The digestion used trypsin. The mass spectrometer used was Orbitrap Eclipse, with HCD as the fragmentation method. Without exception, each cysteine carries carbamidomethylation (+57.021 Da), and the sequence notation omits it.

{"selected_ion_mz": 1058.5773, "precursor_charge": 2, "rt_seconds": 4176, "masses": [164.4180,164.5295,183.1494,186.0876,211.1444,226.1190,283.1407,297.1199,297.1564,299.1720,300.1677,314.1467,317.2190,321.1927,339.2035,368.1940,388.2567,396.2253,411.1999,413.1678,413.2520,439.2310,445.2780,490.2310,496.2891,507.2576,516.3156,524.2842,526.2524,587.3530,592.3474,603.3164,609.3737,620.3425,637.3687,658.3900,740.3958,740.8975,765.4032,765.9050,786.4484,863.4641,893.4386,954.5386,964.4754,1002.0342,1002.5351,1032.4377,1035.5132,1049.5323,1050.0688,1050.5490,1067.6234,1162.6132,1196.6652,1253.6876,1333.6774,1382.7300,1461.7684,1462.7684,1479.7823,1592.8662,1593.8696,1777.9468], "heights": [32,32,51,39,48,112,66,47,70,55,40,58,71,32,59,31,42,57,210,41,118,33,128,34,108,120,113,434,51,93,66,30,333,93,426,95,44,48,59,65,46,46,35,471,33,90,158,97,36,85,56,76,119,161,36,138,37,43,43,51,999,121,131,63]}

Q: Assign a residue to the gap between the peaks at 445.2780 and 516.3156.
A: The residue matching the gap of 71.0376 is alanine (A), residue mass 71.0371.

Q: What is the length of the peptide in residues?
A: 22 residues in total.

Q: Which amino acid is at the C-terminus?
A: Lysine, symbol K.

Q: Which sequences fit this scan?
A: LPQGQLPEGELPAQAAAGAGIK
Est. probability: 99%

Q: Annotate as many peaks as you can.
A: 1479.7823 (y16), 954.5386 (y11), 524.2842 (b5), 637.3687 (b6), 609.3737 (a6), 411.1999 (int PQGQ), 1162.6132 (b11), 1002.5351 (y21(2+) M+1), 1253.6876 (y14), 1593.8696 (y17 M+1), 445.2780 (y5), 1592.8662 (y17), 507.2576 (b5-NH3), 1067.6234 (y12), 516.3156 (y6), 226.1190 (int PQ), 496.2891 (a5), 658.3900 (y8), 587.3530 (y7), 620.3425 (b6-NH3), 1002.0342 (y21(2+)), 1049.5323 (b10), 317.2190 (y3), 297.1564 (int PAQ), 283.1407 (int PQG), 1777.9468 (y19), 339.2035 (b3), 314.1467 (int QGQ), 396.2253 (b4), 1050.0688 (precursor-NH3(2+)), 299.1720 (int GQL), 183.1494 (a2), 1462.7684 (y16-NH3), 526.2524 (int PEGEL), 740.8975 (y16(2+) M+1), 211.1444 (b2), 786.4484 (y9), 863.4641 (b8), 740.3958 (y16(2+)), 1382.7300 (y15), 1461.7684 (y16-H2O), 388.2567 (y4), 413.1678 (int PEGE), 186.0876 (int QG), 1196.6652 (y13), 439.2310 (int PAQAA), 321.1927 (b3-H2O), 368.1940 (int PAQA)

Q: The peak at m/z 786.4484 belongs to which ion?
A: The identity of the m/z 786.4484 peak is y9: the last 9 residues (QAAAGAGIK), charge 1+.

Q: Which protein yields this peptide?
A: Protein AHNAK2 isoform X2 (Ahnak2, A0A9J7FZR3), residues 863 to 884.

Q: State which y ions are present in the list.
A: y3, y4, y5, y6, y7, y8, y9, y11, y12, y13, y14, y15, y16, y17, y19 and y21.